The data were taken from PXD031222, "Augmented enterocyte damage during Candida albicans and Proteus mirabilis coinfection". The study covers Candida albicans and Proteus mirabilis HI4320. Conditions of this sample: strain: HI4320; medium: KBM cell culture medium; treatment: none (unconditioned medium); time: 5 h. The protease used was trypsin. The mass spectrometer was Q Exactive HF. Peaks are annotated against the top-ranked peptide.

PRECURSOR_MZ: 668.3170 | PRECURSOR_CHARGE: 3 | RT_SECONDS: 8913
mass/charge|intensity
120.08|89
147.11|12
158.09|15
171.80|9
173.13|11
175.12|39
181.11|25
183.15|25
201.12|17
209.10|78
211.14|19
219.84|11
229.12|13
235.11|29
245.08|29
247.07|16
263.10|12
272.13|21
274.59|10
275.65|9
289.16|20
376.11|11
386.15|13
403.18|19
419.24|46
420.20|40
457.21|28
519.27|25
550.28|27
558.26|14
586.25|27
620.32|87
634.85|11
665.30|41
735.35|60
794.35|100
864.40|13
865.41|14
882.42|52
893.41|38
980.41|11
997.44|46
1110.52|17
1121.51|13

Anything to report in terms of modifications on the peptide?
The answer is no.

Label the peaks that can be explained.
175.12 = y1 +R | 289.16 = y2 +N | 420.20 = y3 +M | 519.27 = y4 +V | 620.32 = y5 +T | 735.35 = y6 +D | 882.42 = y7 +F | 997.44 = y8 +D | 1110.52 = y9 +L | 209.10 = b2 +HA | 419.24 = b4 +PI | 550.28 = b5 +M | 275.65 = b5++ | 665.30 = b6 +D | 794.35 = b7 +E | 893.41 = b8 +V | 1121.51 = b10 +LD | 158.09 = y1-NH3 | 272.13 = y2-NH3 | 403.18 = y3-NH3 | 864.40 = y7-H2O | 980.41 = y8-NH3 | 181.11 = a2 | 173.13 = int TV-CO | 183.15 = int PI-CO | 201.12 = int TV | 211.14 = int PI | 229.12 = int EV | 235.11 = int DF-CO | 245.08 = int DE | 247.07 = int MD | 263.10 = int DF | 376.11 = int MDE | 457.21 = int PIMD | 120.08 = F immonium

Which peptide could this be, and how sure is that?
HAPIMDEVLDFDTVMNR
Certainty: firm, 99%

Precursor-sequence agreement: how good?
m/z (calc) = 668.3169; error = +0.2 ppm.

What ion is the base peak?
m/z 794.35 is identified as b7, representing the first 7 residues (HAPIMDE), charge 1+.

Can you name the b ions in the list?
b2, b4, b5, b6, b7, b8 and b10.